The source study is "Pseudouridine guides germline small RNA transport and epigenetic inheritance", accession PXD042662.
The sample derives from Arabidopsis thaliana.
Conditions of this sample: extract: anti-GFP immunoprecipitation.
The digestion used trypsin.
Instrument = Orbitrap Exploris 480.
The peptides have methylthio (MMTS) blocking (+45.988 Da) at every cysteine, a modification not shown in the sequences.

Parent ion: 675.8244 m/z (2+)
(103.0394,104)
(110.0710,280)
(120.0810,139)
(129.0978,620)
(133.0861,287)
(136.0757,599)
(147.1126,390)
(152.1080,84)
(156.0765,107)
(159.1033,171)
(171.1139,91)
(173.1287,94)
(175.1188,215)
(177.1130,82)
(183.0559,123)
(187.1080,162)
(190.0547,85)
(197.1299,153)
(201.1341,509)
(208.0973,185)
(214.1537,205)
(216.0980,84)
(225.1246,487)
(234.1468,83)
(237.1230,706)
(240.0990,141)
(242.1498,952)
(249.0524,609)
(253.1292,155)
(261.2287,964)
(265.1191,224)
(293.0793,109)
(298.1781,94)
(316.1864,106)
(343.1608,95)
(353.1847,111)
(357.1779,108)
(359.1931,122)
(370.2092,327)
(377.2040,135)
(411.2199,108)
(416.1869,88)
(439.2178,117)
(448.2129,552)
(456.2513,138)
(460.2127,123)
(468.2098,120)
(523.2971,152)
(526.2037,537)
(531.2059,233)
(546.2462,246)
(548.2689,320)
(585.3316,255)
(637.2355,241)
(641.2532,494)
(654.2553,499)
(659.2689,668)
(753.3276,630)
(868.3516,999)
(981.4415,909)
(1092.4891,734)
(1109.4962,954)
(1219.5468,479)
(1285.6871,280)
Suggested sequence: LQQLDVQCETK [confident]
Formula: C55H95N15O20S2; Calculated monoisotopic mass: 1349.6319 Da; Matched intensity: 42%; Bond coverage: 8 of 10; Organism: Arabidopsis thaliana; Observed mass: 1349.634 Da; Order not fixed by the main ion series: L1-Q2, E9-T10
Interpreted peaks: {"y1": 147.1126, "a2": 214.1537, "b2-NH3": 225.1246, "b2": 242.1498, "int. DVQ": 343.1608, "b3-NH3": 353.1847, "int. QLD": 357.1779, "y3-H2O": 359.1931, "b3": 370.2092, "y3": 377.2040, "y4": 526.2037, "y9-H2O++": 546.2462, "y5-NH3": 637.2355, "y5": 654.2553, "y6": 753.3276, "y7": 868.3516, "y8": 981.4415, "y9": 1109.4962, "y10-H2O": 1219.5468}